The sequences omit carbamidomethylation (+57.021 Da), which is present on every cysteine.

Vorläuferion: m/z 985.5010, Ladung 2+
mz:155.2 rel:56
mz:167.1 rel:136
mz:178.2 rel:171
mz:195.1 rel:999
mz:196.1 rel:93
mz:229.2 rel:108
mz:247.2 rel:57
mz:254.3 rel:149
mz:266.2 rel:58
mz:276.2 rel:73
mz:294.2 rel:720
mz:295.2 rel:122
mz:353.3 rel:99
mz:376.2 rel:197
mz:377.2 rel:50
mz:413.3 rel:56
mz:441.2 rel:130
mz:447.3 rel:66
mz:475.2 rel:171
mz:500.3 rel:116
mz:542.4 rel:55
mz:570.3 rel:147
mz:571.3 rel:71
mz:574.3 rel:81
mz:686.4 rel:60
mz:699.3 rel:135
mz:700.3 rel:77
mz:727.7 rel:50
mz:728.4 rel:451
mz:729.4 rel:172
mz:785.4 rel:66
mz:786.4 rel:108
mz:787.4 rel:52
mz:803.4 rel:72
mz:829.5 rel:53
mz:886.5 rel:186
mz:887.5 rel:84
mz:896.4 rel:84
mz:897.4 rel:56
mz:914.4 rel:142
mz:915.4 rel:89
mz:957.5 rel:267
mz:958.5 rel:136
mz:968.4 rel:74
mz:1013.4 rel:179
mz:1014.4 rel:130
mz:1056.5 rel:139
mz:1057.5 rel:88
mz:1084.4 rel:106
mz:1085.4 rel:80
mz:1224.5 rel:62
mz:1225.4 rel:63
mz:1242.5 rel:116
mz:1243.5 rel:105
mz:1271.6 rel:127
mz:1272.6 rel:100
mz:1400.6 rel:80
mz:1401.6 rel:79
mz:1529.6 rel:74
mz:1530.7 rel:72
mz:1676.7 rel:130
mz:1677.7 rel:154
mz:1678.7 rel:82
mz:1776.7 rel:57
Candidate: GHVFEESQVAGTPMFVVK[Label:13C(6)15N(2)]
Probability correct: 99%
Runners-up: none in contention
Modifications: a heavy SILAC label on K18
Calculated monoisotopic mass: 1968.9859 Da
Cleavages seen: 15 of 17
From protein: Elongation factor 2 (EEF2, P13639)
Position in protein: 768-785
Taxon: Homo sapiens
Neutral mass: 1968.987 Da
Order not shown by the fragments: G1-H2, P13-M14
Peak assignments:
mz,ion
195.1,b2
294.2,b3
728.4,y6
957.5,y9
886.5,y8
1013.4,b9
729.4,y6 13C
1677.7,y15 13C
254.3,y2
570.3,b5
914.4,b8
1056.5,y10
167.1,a2
958.5,y9 13C
699.3,b6
1014.4,b9 13C
1676.7,y15
441.2,b4
1271.6,y12
1242.5,b12
500.3,y4
786.4,b7
1084.4,b10
1243.5,b12 13C
1272.6,y12 13C
353.3,y3
915.4,b8 13C
1057.5,y10 13C
887.5,y8 13C
896.4,b8-H2O
1085.4,b10 13C
1400.6,y13
1401.6,y13 13C
700.3,b6 13C
1529.6,y14
276.2,b3-H2O
1530.7,y14 13C
571.3,b5 13C
1225.4,b12-NH3
1224.5,b12-H2O
266.2,a3
155.2,y1
413.3,a4
542.4,a5
829.5,y7
787.4,b7 13C

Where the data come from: This one is from Homo sapiens. Run on Orbitrap Fusion. Expect fragment mass errors of up to 0.5 m/z.